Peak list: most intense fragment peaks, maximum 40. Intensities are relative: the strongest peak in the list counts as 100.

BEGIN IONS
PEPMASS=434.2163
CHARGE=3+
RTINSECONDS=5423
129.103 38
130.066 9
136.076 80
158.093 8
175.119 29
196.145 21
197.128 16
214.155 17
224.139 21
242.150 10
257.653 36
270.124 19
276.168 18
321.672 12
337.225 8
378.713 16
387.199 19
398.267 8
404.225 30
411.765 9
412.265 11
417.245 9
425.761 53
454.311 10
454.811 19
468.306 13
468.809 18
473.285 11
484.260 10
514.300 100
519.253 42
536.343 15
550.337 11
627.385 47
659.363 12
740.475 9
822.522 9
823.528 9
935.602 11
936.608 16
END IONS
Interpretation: EWETLHNFPK, probability 60%
Precursor neutral mass: 1299.627 Da
Explained peaks: 129.10 = y1-H2O | 321.67 = y5++ | 484.26 = y8-H2O++

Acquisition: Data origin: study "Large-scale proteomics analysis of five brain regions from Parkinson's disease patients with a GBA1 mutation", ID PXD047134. Species of origin: Homo sapiens. The sample: material: brain tissue; clinical group: idiopathic Parkinson's disease. The enzyme used for digestion was trypsin. MS instrument: Q Exactive HF | fragmentation: HCD.